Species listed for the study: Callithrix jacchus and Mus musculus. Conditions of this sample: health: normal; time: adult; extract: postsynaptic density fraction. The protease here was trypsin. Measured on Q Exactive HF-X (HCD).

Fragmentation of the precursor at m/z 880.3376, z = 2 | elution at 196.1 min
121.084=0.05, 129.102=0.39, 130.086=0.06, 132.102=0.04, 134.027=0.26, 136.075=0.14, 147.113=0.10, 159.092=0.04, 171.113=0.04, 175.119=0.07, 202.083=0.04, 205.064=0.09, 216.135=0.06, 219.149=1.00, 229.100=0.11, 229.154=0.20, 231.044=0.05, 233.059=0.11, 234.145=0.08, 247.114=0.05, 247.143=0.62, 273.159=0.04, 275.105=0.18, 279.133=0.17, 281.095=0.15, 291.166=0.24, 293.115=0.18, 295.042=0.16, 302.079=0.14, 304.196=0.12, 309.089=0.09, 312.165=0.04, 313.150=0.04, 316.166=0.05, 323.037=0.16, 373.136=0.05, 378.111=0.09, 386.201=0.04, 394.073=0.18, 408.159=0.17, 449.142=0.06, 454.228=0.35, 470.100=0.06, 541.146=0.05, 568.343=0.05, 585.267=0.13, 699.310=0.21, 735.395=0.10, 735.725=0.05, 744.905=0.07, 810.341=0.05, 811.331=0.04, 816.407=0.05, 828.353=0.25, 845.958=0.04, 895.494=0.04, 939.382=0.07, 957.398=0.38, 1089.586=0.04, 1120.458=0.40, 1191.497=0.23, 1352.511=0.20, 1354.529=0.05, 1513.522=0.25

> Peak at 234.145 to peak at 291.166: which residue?
The two peaks differ by 57.021; this matches glycine (G), residue mass 57.021.

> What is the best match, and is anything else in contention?
VFC[+58.0055]C[+58.0055]AYEENMYGSK, very high

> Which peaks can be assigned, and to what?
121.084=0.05 ?, 129.102=0.39 y1-H2O, 130.086=0.06 y1-NH3, 132.102=0.04 ?, 134.027=0.26 ?, 136.075=0.14 Imm-Y, 147.113=0.10 y1, 159.092=0.04 ?, 171.113=0.04 ?, 175.119=0.07 ?, 202.083=0.04 ?, 205.064=0.09 internal C[+58.0055]A-CO, 216.135=0.06 y2-H2O, 219.149=1.00 a2, 229.100=0.11 ?, 229.154=0.20 ?, 231.044=0.05 ?, 233.059=0.11 internal C[+58.0055]A, 234.145=0.08 y2, 247.114=0.05 ?, 247.143=0.62 b2, 273.159=0.04 ?, 275.105=0.18 ?, 279.133=0.17 ?, 281.095=0.15 internal FC[+58.0055]-CO, 291.166=0.24 y3, 293.115=0.18 internal YE, 295.042=0.16 internal C[+58.0055]C[+58.0055]-CO, 302.079=0.14 ?, 304.196=0.12 ?, 309.089=0.09 internal FC[+58.0055], 312.165=0.04 ?, 313.150=0.04 ?, 316.166=0.05 ?, 323.037=0.16 internal C[+58.0055]C[+58.0055], 373.136=0.05 internal EEN, 378.111=0.09 ?, 386.201=0.04 ?, 394.073=0.18 internal C[+58.0055]C[+58.0055]A, 408.159=0.17 b3, 449.142=0.06 ?, 454.228=0.35 y4, 470.100=0.06 ?, 541.146=0.05 ?, 568.343=0.05 ?, 585.267=0.13 y5, 699.310=0.21 y6, 735.395=0.10 ?, 735.725=0.05 ?, 744.905=0.07 ?, 810.341=0.05 y7-H2O, 811.331=0.04 y7-NH3, 816.407=0.05 ?, 828.353=0.25 y7, 845.958=0.04 ?, 895.494=0.04 ?, 939.382=0.07 y8-H2O, 957.398=0.38 y8, 1089.586=0.04 ?, 1120.458=0.40 y9, 1191.497=0.23 y10, 1352.511=0.20 y11, 1354.529=0.05 ?, 1513.522=0.25 y12

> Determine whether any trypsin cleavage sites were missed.
No site was missed.